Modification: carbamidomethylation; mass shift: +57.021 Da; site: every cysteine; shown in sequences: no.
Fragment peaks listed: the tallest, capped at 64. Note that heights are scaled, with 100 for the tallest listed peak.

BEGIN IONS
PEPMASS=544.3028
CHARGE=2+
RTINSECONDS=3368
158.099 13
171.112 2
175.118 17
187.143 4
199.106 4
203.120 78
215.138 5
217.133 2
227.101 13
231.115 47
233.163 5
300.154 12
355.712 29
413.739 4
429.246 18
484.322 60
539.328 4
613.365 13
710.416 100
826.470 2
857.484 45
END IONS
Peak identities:
y1 175.118
y4 484.322
y5 613.365
y6 710.416
y6(2+) 355.712
y7 857.484
y7(2+) 429.246
b2 231.115
a2 203.120
internal PE-CO 199.106
internal PE 227.101
ID: MVFPEPVIR - 0.99
Calculated mass: 1086.5896 Da; Mass error: +1.3 ppm; Bonds covered: 5 of 8; Neutral mass: 1086.591 Da; Stretches of unproven order: M1-V2, P6-I8

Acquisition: Protein cleavage by trypsin. Instrument = Q Exactive.